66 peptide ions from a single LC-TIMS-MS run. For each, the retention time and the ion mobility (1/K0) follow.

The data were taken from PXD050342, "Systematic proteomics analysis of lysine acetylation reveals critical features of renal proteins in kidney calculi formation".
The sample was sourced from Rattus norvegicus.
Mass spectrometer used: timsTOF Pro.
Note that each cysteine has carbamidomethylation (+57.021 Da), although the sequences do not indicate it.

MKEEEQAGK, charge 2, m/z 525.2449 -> 1/K0 0.850, RT 5.8 min
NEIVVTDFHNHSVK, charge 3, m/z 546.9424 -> 1/K0 0.827, RT 24.5 min
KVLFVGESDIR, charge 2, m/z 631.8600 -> 1/K0 0.983, RT 36.3 min
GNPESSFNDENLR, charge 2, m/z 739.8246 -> 1/K0 0.975, RT 25.7 min
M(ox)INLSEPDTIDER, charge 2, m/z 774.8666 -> 1/K0 1.034, RT 39.8 min
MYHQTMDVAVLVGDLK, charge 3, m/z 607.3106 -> 1/K0 0.915, RT 69.3 min
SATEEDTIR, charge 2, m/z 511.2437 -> 1/K0 0.845, RT 9.3 min
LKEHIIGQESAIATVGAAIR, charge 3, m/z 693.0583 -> 1/K0 1.015, RT 48.6 min
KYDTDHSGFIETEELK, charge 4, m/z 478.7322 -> 1/K0 0.824, RT 31.2 min
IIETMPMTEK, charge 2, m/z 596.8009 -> 1/K0 0.904, RT 34.5 min
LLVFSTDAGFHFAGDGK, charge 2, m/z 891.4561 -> 1/K0 1.189, RT 69.9 min
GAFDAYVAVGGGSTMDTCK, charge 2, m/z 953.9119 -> 1/K0 1.150, RT 53.0 min
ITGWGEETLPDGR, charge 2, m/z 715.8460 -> 1/K0 1.011, RT 44.6 min
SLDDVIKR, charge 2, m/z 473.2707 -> 1/K0 0.840, RT 20.7 min
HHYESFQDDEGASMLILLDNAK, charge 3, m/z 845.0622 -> 1/K0 0.978, RT 70.2 min
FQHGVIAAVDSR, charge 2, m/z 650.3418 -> 1/K0 0.980, RT 19.7 min
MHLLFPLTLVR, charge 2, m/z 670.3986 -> 1/K0 1.009, RT 79.3 min
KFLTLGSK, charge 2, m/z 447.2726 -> 1/K0 0.806, RT 24.0 min
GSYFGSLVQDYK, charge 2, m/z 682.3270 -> 1/K0 0.995, RT 56.4 min
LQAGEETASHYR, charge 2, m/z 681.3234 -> 1/K0 1.026, RT 9.5 min
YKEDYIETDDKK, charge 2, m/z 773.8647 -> 1/K0 1.053, RT 10.6 min
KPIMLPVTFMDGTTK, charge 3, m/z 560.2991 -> 1/K0 0.809, RT 65.9 min
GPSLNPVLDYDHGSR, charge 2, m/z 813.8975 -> 1/K0 1.089, RT 40.4 min
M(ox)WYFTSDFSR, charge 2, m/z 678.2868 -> 1/K0 0.979, RT 61.9 min
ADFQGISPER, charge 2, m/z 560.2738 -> 1/K0 0.885, RT 27.1 min
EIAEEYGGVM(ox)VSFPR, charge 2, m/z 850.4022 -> 1/K0 1.099, RT 59.0 min
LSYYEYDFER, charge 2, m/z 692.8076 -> 1/K0 1.009, RT 48.9 min
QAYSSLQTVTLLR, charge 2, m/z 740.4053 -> 1/K0 1.048, RT 58.9 min
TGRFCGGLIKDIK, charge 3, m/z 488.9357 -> 1/K0 0.808, RT 28.0 min
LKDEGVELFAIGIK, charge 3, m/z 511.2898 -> 1/K0 0.839, RT 67.5 min
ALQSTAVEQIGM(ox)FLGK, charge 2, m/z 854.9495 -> 1/K0 1.176, RT 76.9 min
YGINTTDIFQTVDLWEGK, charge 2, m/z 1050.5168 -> 1/K0 1.227, RT 81.2 min
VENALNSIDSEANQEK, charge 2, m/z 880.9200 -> 1/K0 1.109, RT 29.8 min
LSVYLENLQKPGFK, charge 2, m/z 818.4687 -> 1/K0 1.115, RT 53.5 min
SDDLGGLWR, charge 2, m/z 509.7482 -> 1/K0 0.840, RT 46.5 min
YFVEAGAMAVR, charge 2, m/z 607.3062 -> 1/K0 1.004, RT 45.3 min
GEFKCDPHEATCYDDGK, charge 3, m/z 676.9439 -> 1/K0 0.885, RT 13.6 min
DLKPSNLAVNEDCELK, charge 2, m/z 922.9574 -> 1/K0 1.132, RT 38.6 min
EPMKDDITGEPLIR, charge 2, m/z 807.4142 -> 1/K0 1.069, RT 49.1 min
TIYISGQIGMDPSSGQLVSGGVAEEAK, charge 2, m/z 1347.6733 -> 1/K0 1.347, RT 66.9 min
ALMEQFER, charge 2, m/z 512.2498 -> 1/K0 0.856, RT 34.4 min
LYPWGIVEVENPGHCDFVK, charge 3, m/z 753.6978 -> 1/K0 1.019, RT 73.5 min
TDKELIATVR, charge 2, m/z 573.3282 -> 1/K0 0.929, RT 20.9 min
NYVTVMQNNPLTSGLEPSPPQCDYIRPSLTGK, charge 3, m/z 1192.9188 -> 1/K0 1.159, RT 75.2 min
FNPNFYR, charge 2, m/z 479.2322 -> 1/K0 0.837, RT 33.7 min
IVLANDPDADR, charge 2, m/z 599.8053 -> 1/K0 0.934, RT 23.0 min
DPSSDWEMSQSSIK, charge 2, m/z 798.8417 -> 1/K0 1.052, RT 39.2 min
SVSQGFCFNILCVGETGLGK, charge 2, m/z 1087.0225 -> 1/K0 1.254, RT 79.9 min
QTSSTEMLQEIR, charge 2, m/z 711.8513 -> 1/K0 1.007, RT 39.0 min
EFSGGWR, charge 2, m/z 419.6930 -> 1/K0 0.770, RT 23.4 min
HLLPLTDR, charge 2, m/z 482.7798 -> 1/K0 0.862, RT 29.8 min
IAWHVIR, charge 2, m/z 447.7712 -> 1/K0 0.834, RT 31.5 min
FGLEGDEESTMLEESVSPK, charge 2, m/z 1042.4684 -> 1/K0 1.198, RT 64.0 min
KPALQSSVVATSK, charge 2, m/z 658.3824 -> 1/K0 0.986, RT 13.5 min
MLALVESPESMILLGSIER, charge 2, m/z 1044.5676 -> 1/K0 1.213, RT 82.2 min
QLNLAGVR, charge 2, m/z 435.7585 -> 1/K0 0.811, RT 29.6 min
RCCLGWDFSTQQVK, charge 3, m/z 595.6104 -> 1/K0 0.813, RT 46.0 min
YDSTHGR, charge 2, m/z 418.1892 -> 1/K0 0.784, RT 8.3 min
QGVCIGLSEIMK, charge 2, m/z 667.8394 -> 1/K0 0.989, RT 64.3 min
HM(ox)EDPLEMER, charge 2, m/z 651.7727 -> 1/K0 0.946, RT 21.4 min
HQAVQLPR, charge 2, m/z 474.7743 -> 1/K0 0.871, RT 13.5 min
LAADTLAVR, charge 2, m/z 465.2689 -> 1/K0 0.823, RT 28.5 min
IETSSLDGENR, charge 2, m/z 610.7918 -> 1/K0 0.917, RT 14.2 min
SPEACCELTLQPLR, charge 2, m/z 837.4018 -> 1/K0 1.089, RT 51.3 min
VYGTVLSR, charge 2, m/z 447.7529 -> 1/K0 0.828, RT 22.6 min
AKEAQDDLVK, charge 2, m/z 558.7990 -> 1/K0 0.942, RT 8.6 min